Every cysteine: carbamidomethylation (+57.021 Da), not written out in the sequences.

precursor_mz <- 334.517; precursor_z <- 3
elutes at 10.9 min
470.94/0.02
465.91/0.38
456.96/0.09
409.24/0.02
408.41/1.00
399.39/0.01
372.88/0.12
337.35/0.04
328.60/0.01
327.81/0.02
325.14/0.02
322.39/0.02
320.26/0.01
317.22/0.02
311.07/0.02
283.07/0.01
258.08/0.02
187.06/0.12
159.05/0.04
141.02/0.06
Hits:
* ADAAREAGLK [0.99]
Mods: none | Elemental formula: C41H72N14O15 | Theoretical neutral mass: 1000.5302 Da | Intensity explained: 86% | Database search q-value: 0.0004 | Measured neutral mass: 1000.529 Da | Order not fixed by the main ion series: R5-A7, G8-K10
Matched peaks:
m/z 187.06: b2
m/z 317.22: y3
m/z 337.35: y6++
m/z 372.88: y7++
m/z 408.41: y8++
m/z 456.96: y9-H2O++
m/z 465.91: y9++

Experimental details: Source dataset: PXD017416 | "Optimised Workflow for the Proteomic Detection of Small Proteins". Sample organism: Bacillus subtilis subsp. subtilis str. 168. For digestion, trypsin was used. Method used for fragmentation: CID. Fragment m/z values are accurate only to about 0.5.